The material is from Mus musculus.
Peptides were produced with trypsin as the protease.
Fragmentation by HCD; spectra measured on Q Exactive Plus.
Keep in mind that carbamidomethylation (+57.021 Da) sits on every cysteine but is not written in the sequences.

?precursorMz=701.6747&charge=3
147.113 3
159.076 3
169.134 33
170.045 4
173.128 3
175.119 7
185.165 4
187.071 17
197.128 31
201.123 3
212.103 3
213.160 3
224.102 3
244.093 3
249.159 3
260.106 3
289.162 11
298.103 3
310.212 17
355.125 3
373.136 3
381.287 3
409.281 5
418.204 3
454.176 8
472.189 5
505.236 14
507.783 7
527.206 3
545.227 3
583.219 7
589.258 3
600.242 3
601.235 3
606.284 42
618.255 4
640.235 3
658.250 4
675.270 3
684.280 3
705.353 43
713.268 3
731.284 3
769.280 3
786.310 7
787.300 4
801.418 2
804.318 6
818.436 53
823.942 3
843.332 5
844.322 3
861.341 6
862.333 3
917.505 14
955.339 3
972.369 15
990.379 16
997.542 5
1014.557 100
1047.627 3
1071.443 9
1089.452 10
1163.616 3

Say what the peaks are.
175.12 y1 +R, 289.16 y2 +N, 418.20 y3 +E, 505.24 y4 +S, 606.28 y5 +T, 705.35 y6 +V, 818.44 y7 +L, 917.51 y8 +V, 1014.56 y9 +P, 507.78 y9^2+, 260.11 b2 +QM, 618.26 b6, 675.27 b7 +G, 804.32 b8 +E, 861.34 b9 +G, 990.38 b10 +E, 1089.45 b11 +V, 589.26 y5-NH3, 472.19 b5-NH3, 600.24 b6-H2O, 658.25 b7-NH3, 786.31 b8-H2O, 787.30 b8-NH3, 843.33 b9-H2O, 972.37 b10-H2O, 1071.44 b11-H2O, 159.08 int GT, 169.13 int VP-CO, 173.13 int VT-CO, 185.17 int VL-CO, 187.07 int EG, 197.13 int VP, 201.12 int VT, 213.16 int VL, 244.09 int EN, 310.21 int PVL, 373.14 int EGEG, 409.28 int VPVL

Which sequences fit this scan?
1. QMAGTEGEGEVPVLVTSENR	firm

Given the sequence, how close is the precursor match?
With a calculated m/z of 701.6723, the error comes to +3.5 ppm.